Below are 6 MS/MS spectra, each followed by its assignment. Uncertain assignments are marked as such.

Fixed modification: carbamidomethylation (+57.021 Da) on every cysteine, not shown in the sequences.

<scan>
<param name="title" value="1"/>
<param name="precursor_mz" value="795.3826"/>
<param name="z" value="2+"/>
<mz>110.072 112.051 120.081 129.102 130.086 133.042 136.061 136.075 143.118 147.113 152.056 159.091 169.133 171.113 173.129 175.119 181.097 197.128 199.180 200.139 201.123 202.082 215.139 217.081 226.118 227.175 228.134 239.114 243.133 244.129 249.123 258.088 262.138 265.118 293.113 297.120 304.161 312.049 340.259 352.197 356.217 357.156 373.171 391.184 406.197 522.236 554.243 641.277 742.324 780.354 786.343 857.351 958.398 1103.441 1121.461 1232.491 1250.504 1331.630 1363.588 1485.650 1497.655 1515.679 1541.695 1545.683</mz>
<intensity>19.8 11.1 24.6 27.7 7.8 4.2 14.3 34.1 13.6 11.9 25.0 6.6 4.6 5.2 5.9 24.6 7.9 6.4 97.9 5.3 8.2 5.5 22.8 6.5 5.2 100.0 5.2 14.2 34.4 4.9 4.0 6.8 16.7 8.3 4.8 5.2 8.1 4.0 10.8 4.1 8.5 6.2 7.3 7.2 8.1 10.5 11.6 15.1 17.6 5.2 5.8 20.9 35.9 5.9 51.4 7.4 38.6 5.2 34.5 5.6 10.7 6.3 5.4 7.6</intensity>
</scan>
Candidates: {"LLLEYTDTSYEDK": "firm"}
Peak assignments: y1-18 129.102; y1-17 130.086; Y immonium 136.075; y1 147.113; a2 199.180; internal LE-28 215.139; internal TD 217.081; b2 227.175; internal LE 243.133; y2-18 244.129; y2 262.138; internal YT 265.118; internal EY 293.113; b3 340.259; internal LLE 356.217; y3-18 373.171; y3 391.184; internal LEY 406.197; y4 554.243; y5 641.277; y6 742.324; y7 857.351; y8 958.398; y9-18 1103.441; y9 1121.461; y10-18 1232.491; y10 1250.504; y11 1363.588

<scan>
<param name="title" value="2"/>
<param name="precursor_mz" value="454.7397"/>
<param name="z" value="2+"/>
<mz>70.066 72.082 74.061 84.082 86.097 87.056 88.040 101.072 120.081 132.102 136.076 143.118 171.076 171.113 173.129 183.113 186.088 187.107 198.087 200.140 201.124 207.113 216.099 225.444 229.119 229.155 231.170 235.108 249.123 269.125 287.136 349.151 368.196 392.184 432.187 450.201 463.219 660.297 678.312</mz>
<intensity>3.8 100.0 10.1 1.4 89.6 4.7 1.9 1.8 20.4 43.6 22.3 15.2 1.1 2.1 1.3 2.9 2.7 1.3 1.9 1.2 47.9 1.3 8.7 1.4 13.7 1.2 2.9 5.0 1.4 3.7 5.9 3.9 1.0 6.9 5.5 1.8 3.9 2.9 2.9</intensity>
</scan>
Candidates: {"SLSFENVI": "good"}
Peak assignments: V immonium 72.082; L/I immonium 86.097; N immonium 87.056; F immonium 120.081; y1 132.102; a2 173.129; b2-18 183.113; b2 201.124; internal SF-28 207.113; y2 231.170; internal SF 235.108; b6-18 660.297; b6 678.312

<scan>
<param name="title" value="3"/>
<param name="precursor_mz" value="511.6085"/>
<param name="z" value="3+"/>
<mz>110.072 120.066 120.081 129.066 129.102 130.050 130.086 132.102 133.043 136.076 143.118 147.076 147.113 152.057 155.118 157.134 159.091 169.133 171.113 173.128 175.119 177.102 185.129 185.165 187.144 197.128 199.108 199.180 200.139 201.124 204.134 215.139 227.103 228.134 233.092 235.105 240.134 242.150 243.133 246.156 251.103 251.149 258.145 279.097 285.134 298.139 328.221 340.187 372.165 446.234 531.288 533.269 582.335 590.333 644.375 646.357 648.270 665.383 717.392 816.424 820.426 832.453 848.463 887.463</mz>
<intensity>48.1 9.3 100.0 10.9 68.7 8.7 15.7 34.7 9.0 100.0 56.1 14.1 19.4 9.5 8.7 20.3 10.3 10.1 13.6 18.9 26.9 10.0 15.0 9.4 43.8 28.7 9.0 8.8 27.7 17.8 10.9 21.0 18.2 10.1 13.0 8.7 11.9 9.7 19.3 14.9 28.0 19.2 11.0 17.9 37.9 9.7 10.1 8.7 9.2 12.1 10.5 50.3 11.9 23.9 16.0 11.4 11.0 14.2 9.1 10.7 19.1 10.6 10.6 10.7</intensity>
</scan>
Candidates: {"IHPEIPEALSAEAR": "firm"}
Peak assignments: H immonium 110.072; y1 175.119; y2 246.156; b2 251.149; y4 446.234; y5 533.269; b5 590.333; y6 646.357; y7 717.392; b7 816.424; b8 887.463

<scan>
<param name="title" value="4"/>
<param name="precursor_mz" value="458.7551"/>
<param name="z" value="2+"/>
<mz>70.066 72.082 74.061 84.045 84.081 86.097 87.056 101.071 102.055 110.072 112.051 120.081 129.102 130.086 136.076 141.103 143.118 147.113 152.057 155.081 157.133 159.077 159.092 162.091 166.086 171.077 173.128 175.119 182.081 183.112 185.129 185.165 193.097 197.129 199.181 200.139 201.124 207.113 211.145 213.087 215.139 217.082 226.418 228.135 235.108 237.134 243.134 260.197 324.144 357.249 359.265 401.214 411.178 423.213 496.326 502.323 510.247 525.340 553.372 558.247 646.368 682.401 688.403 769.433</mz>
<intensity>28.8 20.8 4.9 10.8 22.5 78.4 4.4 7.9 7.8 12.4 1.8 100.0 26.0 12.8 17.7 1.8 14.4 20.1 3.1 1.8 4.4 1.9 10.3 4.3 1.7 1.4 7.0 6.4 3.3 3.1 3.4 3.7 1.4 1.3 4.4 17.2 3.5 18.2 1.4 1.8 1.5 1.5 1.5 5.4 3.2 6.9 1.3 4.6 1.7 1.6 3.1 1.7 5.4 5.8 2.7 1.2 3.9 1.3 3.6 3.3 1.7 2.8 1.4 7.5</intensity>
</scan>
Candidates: {"FSWHVIK": "firm"}
Peak assignments: V immonium 72.082; K-17 immonium 84.081; L/I immonium 86.097; H immonium 110.072; F immonium 120.081; y1-18 129.102; y1-17 130.086; y1 147.113; W immonium 159.092; a2 207.113; b2 235.108; internal HV 237.134; y2 260.197; internal WH 324.144; y3 359.265; internal SWH 411.178; internal WHV 423.213; y4 496.326; internal SWHV 510.247; b4 558.247; y5 682.401; y6 769.433

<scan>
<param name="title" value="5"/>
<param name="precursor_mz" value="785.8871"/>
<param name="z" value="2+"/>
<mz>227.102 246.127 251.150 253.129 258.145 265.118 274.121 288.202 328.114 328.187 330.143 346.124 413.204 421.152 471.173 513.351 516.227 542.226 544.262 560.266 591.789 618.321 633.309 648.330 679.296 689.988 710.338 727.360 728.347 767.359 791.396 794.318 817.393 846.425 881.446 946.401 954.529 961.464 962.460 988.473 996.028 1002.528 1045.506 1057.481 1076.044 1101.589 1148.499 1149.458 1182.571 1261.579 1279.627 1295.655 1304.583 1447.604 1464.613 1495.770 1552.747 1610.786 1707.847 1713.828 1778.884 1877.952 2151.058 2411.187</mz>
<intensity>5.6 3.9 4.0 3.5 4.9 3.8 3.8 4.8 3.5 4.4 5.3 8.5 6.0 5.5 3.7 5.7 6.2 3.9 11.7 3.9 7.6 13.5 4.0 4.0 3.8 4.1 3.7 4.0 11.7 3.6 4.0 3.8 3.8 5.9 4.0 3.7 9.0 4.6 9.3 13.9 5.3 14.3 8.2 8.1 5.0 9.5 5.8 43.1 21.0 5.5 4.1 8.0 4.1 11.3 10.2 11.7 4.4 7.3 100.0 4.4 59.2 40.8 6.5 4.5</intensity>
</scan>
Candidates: {"TNRGPAMPAAADAATR": "tentative"}
Peak assignments: b8^2 413.204; y13-17^2 591.789; b7-18 710.338; b7 728.347; y11 1045.506; y13-17 1182.571

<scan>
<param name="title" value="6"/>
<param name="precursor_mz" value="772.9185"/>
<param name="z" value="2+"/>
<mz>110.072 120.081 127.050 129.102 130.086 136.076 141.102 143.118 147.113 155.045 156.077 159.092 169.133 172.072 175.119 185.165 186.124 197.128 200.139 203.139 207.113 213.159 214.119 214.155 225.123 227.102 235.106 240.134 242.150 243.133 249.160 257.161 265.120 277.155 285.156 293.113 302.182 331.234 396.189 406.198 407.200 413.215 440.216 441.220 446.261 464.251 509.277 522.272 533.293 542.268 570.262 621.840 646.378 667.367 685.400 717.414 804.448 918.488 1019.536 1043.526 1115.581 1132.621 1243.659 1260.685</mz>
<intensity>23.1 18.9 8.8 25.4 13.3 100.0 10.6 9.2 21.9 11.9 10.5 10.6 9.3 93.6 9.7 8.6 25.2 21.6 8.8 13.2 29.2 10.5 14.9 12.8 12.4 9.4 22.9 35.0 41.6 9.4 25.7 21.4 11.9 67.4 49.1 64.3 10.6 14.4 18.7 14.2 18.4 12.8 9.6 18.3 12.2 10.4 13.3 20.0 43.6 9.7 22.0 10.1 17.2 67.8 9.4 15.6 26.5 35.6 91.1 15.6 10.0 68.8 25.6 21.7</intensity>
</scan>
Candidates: {"GNIQLTNSAISDALK": "firm"}
Peak assignments: y1-18 129.102; y1-17 130.086; y1 147.113; b2-17 155.045; b2 172.072; internal IQ-28 214.155; internal IQ 242.150; a3 257.161; b3 285.156; y3 331.234; b4-17 396.189; b4 413.215; y4 446.261; b5-17 509.277; y5 533.293; y12-18^2 621.840; y6 646.378; y7 717.414; y8 804.448; y9 918.488; y10 1019.536; y11 1132.621; y12-17 1243.659; y12 1260.685

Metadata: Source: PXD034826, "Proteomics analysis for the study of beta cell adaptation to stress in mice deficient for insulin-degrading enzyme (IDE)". Material from Mus musculus was analysed. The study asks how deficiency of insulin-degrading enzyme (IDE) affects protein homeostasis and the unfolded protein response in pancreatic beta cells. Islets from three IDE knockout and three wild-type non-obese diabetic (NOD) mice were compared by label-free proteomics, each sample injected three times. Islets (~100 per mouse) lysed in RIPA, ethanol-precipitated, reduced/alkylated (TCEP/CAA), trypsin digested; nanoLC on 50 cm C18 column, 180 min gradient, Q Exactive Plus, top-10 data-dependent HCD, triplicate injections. The proteins were cleaved with trypsin. Where isotope peaks gave a fragment's charge, it was converted to its singly charged m/z.